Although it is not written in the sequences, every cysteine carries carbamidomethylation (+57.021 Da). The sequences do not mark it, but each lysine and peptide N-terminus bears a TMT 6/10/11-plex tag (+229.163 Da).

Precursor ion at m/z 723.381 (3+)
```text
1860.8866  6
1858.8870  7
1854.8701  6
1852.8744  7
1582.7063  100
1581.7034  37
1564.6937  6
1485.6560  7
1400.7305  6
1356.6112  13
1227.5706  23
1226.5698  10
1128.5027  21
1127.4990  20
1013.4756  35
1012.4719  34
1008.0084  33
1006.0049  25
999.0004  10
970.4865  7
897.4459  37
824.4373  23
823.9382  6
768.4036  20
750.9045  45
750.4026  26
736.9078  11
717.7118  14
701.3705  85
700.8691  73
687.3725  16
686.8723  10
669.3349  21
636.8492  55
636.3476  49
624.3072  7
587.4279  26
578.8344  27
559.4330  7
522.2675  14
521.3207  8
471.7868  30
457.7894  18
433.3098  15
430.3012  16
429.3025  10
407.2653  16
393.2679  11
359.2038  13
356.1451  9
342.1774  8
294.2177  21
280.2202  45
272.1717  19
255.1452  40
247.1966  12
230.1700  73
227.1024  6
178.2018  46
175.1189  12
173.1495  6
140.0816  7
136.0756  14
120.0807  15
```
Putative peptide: KPEEVDDEVFYSPR, very high, 99%
Mods: only the fixed ones
Calculated monoisotopic mass: 2167.1203 Da
Protein match: Ornithine transcarbamylase, mitochondrial (Otc, P11725)
Location: 307-320
Observed mass: 2167.121 Da
Stretches of unproven order: P2-E3
Peak assignments: imm F (120.0807), imm Y (136.0756), y1 (175.1189), internal PE (227.1024), intact tag (230.1700), y2-NH3 (255.1452), y2 (272.1717), b1++ (294.2177), y3-NH3 (342.1774), internal PEE (356.1451), y3 (359.2038), b3++ (407.2653), b4++ (471.7868), b5++ (521.3207), y4 (522.2675), a1 (559.4330), b6++ (578.8344), b1 (587.4279), b7++ (636.3476), b7++ isotope (636.8492), y5 (669.3349), b8++ (700.8691), b8++ isotope (701.3705), parent-NH3+++ (717.7118), b9++ (750.4026), b9++ isotope (750.9045), y6 (768.4036), b10++ (823.9382), y7 (897.4459), y8 (1012.4719), y8 isotope (1013.4756), y9 (1127.4990), y9 isotope (1128.5027), y10 (1226.5698), b8 (1400.7305), y13 (1581.7034)

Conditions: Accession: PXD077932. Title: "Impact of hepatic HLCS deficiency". The sample derives from Mus musculus. Experimental condition: run type: fraction series; material: liver; genotype: Hlcs floxed; time: 24 h fasted; tmt mix: eGFP-injected control and iCre-injected Hlcs liver knockout; fraction: 15. The proteins had been digested by trypsin. Fragmentation was carried out by HCD, with Orbitrap Fusion Lumos as the instrument.